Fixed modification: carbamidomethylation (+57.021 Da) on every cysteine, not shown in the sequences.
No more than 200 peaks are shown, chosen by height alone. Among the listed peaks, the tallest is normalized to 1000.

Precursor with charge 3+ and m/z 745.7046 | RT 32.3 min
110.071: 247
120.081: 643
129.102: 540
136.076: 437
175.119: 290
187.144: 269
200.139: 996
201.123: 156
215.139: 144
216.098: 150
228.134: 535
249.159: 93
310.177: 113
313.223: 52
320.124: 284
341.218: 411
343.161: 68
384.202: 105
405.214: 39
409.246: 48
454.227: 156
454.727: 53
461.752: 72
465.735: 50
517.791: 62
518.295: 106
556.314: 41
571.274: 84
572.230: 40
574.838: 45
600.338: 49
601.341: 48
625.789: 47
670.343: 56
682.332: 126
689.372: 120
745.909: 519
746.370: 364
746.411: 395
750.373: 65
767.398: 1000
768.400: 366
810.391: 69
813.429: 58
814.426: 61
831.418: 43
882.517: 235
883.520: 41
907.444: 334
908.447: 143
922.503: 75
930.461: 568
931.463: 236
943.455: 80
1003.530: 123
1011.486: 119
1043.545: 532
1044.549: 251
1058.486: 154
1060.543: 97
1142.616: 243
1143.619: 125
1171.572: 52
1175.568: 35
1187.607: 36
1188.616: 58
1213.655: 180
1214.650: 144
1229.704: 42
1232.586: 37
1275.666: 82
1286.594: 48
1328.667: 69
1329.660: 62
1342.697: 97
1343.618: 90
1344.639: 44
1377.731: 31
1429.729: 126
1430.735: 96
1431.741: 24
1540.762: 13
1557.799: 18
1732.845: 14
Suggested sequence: TLEFRDIQGPGNPQCFSLR
Estimated confidence: 90%
Other candidates: none in contention
PTMs: only the fixed ones
Calculated monoisotopic mass: 2234.0902 Da
Matched intensity: 19%
Backbone bonds with an ion: 7 of 18
From protein: Elongator complex protein 1 (ELP1, O95163)
Location: 9-27
Taxon: Homo sapiens
Order not shown by the fragments: T1-L2, E3-Q8, P10-N12, C15-L18
Identified fragments: y1 = 175.119, y5 = 682.332, y6 = 810.391, y7 = 907.444, y7++ = 454.227, y10 = 1175.568, y11 = 1232.586, b2 = 215.139, b8 = 1003.530, b9 = 1060.543, b12 = 1328.667, y12-NH3 = 1343.618, a2 = 187.144, imm(F) = 120.081, y7++ isotope = 454.727, y7 isotope = 908.447, b12 isotope = 1329.660

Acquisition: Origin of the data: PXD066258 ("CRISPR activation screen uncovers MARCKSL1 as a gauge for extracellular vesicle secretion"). The sample derives from Homo sapiens. Enzyme used for proteolysis: trypsin. The spectra were recorded with HCD fragmentation.